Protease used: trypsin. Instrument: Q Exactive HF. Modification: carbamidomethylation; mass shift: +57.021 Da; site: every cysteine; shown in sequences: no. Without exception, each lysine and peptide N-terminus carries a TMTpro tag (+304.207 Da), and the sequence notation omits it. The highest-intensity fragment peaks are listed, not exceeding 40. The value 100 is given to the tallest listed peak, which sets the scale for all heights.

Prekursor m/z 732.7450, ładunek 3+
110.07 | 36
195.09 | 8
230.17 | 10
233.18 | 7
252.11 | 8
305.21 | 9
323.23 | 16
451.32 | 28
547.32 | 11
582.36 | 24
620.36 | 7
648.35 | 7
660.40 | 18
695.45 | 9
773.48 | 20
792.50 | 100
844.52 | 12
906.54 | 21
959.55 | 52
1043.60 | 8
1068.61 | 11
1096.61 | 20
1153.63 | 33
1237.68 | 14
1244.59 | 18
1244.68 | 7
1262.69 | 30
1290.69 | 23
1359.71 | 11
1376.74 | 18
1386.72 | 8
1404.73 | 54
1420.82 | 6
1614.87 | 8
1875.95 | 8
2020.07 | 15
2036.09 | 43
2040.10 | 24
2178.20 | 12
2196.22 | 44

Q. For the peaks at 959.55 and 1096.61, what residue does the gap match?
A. The residue mass of histidine (H) is 137.06, which matches the gap of 137.06.

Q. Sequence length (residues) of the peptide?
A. 14 residues long.

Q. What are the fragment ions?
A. 451.32 -> y1 | 582.36 -> y2 | 695.45 -> y3 | 792.50 -> y4 | 906.54 -> y5 | 1043.60 -> y6 | 1237.68 -> y8 | 547.32 -> b2 | 660.40 -> b3 | 773.48 -> b4 | 844.52 -> b5 | 959.55 -> b6 | 1096.61 -> b7 | 1153.63 -> b8 | 1290.69 -> b9 | 1404.73 -> b10 | 1614.87 -> b12 | 1386.72 -> b10-18 | 1068.61 -> a7 | 1262.69 -> a9 | 1376.74 -> a10 | 2196.22 -> parent | 195.09 -> internal-HG | 252.11 -> internal-HN | 110.07 -> imm(H) | 305.21 -> cleaved tag

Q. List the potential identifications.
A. NQLLADHGHNPLMK
How sure: near certain, 99%